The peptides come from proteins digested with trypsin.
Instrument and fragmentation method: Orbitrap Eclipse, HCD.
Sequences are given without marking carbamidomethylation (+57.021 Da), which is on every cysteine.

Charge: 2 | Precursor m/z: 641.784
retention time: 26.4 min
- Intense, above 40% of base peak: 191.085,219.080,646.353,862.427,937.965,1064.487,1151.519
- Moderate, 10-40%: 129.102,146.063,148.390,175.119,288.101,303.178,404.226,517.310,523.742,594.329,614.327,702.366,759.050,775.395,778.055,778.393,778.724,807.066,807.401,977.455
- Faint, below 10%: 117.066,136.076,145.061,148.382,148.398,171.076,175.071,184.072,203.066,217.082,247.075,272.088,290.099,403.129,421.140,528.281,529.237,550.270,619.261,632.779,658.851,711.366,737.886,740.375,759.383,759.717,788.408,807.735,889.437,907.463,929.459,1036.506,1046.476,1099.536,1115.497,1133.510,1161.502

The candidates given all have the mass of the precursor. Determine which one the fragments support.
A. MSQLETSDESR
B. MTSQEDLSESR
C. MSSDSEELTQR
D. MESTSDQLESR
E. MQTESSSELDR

C.

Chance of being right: 99%
Fragment matches: 1064.49 y9 | 1151.52 y10 | 862.43 y7 | 646.35 y5 | 219.08 b2 | 191.09 a2 | 404.23 y3 | 977.46 y8 | 775.40 y6 | 517.31 y4 | 175.12 y1 | 523.74 y9-H2O²⁺ | 303.18 y2 | 288.10 b3-H2O | 1133.51 y10-H2O | 421.14 b4 | 272.09 internal-SSD-H2O | 1046.48 y9-H2O | 290.10 internal-SSD | 175.07 internal-SS | 632.78 precursor-H2O²⁺ | 203.07 internal-SD | 217.08 internal-SE | 403.13 b4-H2O